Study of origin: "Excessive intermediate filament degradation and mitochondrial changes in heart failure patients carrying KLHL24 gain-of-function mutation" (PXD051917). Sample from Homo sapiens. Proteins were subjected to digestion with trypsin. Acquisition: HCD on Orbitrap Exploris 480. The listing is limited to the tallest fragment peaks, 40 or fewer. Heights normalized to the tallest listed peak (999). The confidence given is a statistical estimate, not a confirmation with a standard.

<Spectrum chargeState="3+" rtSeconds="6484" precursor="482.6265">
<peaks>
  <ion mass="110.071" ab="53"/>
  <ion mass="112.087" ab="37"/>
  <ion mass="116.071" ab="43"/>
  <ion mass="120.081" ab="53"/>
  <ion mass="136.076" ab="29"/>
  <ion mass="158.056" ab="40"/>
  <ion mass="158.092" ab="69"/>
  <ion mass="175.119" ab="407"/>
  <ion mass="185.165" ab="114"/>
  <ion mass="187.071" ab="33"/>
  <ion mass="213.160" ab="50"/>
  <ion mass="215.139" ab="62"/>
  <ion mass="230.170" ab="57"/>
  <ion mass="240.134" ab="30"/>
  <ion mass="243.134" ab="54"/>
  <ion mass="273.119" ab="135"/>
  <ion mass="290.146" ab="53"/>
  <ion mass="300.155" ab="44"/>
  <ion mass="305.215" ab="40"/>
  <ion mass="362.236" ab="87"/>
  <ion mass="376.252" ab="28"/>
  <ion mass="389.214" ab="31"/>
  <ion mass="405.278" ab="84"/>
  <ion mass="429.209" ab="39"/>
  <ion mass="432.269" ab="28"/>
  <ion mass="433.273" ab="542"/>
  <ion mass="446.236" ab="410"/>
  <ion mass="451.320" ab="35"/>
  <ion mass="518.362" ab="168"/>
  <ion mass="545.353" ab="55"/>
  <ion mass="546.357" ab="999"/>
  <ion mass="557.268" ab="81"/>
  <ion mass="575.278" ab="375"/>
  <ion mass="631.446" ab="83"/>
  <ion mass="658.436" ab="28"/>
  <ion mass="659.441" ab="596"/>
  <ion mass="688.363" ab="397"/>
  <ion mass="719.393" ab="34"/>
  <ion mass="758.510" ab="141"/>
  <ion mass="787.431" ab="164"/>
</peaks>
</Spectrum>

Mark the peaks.
546.357,b3+
659.441,b4+
433.273,b2+
446.236,y4+
175.119,y1+
688.363,y6+
575.278,y5+
518.362,a3+
787.431,y7+
758.510,b5+
273.119,y2-NH3+
185.165,internal IV-CO
362.236,b1+
405.278,a2+
631.446,a4+
557.268,y5-H2O+
158.092,y1-NH3+
215.139,internal LE-CO
243.134,internal LE
290.146,y2+
213.160,internal IV
300.155,internal LEG
305.215,intact tag
429.209,y4-NH3+
112.087,immonium R-NH3
187.071,internal EG
389.214,y3+

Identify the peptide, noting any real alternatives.
[+304.2071]-GALIVLEGVDR
Confidence: firm
Other contenders: none close